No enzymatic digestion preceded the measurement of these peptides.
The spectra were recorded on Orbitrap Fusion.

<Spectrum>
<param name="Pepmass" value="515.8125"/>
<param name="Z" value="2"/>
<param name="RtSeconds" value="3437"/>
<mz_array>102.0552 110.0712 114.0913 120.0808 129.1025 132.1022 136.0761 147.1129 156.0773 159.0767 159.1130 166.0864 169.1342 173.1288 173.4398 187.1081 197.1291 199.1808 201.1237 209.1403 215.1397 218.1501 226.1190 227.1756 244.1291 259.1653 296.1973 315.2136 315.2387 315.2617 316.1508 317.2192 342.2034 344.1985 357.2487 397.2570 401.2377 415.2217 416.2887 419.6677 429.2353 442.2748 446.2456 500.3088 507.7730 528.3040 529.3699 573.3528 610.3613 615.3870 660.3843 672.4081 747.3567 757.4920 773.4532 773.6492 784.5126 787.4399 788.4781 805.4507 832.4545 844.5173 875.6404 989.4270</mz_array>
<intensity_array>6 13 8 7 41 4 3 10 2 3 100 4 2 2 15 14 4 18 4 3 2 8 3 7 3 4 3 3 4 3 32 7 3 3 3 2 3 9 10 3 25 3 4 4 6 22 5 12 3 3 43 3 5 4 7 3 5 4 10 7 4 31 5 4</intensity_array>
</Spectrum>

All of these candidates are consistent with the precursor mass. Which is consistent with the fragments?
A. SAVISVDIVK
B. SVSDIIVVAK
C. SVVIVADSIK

SVSDIIVVAK, labeled B. How many b and y ions match? 4 for A, 8 for B and 3 for C.

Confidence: 99%
Labelled peaks: y(1)-H2O 129.1025; y(1) 147.1129; a(2) 159.1130; b(2) 187.1081; y(2)-NH3 201.1237; y(2) 218.1501; int SDI 316.1508; y(3) 317.2192; int DII 342.2034; int VSDI 415.2217; y(4) 416.2887; int SDII 429.2353; y(5) 529.3699; y(7) 757.4920; y(8) 844.5173